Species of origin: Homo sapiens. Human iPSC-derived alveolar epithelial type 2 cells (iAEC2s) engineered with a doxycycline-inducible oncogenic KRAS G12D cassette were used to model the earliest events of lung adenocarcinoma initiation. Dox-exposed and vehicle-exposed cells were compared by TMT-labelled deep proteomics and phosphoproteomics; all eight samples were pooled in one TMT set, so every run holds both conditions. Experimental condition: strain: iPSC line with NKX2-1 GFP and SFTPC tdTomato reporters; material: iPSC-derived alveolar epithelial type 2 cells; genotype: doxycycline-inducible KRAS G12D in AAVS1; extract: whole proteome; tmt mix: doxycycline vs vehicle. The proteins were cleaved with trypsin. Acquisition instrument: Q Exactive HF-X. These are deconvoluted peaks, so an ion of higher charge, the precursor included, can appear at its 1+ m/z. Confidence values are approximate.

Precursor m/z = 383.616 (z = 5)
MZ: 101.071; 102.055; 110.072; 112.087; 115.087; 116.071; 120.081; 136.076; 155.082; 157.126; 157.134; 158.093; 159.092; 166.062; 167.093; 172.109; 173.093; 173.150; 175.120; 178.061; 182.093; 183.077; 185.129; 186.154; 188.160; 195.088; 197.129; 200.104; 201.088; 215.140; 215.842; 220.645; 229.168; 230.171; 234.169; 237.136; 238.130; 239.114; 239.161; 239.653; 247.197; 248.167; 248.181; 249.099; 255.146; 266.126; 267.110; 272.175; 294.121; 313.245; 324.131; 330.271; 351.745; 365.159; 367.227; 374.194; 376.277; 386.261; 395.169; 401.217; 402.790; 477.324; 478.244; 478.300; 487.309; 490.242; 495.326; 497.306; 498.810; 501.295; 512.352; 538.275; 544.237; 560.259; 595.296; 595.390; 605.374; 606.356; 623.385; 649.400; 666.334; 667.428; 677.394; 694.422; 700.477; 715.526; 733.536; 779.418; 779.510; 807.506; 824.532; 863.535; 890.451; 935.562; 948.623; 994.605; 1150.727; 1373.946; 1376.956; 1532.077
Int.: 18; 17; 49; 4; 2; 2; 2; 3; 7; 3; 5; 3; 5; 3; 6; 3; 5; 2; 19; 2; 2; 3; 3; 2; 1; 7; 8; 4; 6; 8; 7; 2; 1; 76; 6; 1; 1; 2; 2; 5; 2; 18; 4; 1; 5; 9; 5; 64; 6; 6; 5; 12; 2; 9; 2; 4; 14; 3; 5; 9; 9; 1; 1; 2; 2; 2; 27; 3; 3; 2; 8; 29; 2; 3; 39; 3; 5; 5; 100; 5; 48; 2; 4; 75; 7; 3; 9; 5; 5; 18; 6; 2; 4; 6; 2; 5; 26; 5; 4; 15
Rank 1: K(+229.16)HQALQAEIAGHEPR (favoured); (+229.16)-KHQALQAEIAGHEPR (outside chance)
Protein match: Spectrin alpha chain, non-erythrocytic 1 (SPTAN1, Q13813); Position in protein: 825-839; Species: Homo sapiens
Fragment matches for the first candidate:
623.385  b3
230.171  intact tag
694.422  b4
272.175  y2
110.072  immonium H
666.334  y6
595.296  y5
538.275  y4
495.326  b2
175.120  y1
248.167  b2 2+
807.506  b5
101.071  immonium Q
102.055  immonium E
330.271  a1
401.217  y3
266.126  int HQ
195.088  int GH
167.093  int GH-CO
935.562  b6
201.088  int AE
395.169  int AGHE
606.356  b3-NH3
324.131  int GHE
173.093  int AE-CO
779.418  y7
255.146  y2-NH3
267.110  int HE
605.374  b3-H2O
239.653  b2-NH3 2+
779.510  a5
157.134  int AL-CO
890.451  y8-H2O
200.104  int QA
112.087  immonium R-NH3
677.394  b4-NH3
183.077  int AE-H2O
185.129  int AL
172.109  int QA-CO
595.390  a3
158.093  y1-NH3
239.161  b2-H2O 2+
239.114  int HE-CO
478.300  b2-NH3
249.099  int HE-H2O
238.130  int HQ-CO